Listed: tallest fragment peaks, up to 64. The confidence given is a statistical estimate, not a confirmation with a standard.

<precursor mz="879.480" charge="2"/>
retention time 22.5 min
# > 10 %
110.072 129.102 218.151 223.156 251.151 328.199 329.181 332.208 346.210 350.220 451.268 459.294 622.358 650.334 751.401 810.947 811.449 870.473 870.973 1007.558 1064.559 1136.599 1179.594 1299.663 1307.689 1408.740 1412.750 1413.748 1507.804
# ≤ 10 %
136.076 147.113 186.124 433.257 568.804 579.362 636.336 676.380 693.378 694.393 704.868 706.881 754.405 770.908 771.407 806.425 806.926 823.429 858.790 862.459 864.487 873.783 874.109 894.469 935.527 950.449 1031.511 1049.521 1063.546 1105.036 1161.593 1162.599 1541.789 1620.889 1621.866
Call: HLVTKDEAIEYIQAK, probability 0.99
Source protein: Large ribosomal subunit protein uL5 (rpl5, Q6LXE0)
Peak labels:
110.072,imm. H
129.102,y1-H2O
136.076,imm. Y
147.113,y1
218.151,y2
223.156,a2
251.151,b2
328.199,y3-H2O
329.181,y3-NH3
332.208,b3-H2O
346.210,y3
350.220,b3
433.257,b4-H2O
451.268,b4
459.294,y4
568.804,b10++
579.362,b5
622.358,y5
650.334,b11++
676.380,b6-H2O
694.393,b6
704.868,y12++
706.881,b12++
751.401,y6
754.405,y13++
770.908,b13++
771.407,b13++ M+1
806.425,b14++
806.926,b14++ M+1
810.947,y14++
811.449,y14++ M+1
823.429,b7
864.487,y7
870.473,precursor-H2O++
870.973,precursor-NH3++
894.469,b8
935.527,y8
1007.558,b9
1064.559,y9
1136.599,b10
1161.593,y10-H2O
1179.594,y10
1299.663,b11
1307.689,y11
1408.740,y12
1412.750,b12
1413.748,b12 M+1
1507.804,y13
1620.889,y14

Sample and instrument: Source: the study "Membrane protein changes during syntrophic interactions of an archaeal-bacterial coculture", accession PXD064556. The study's record names Nitratidesulfovibrio vulgaris str. Hildenborough and Methanococcus maripaludis S2. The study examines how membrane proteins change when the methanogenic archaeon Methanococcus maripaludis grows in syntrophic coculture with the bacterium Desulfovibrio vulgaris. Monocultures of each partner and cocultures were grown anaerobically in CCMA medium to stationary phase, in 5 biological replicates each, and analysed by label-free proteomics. Experimental condition: treatment: monoculture; material: whole cells; medium: CCMA medium, anaerobic, 37 °C; time: stationary phase. The digesting enzyme was trypsin. Acquired on Orbitrap Exploris 480 with HCD.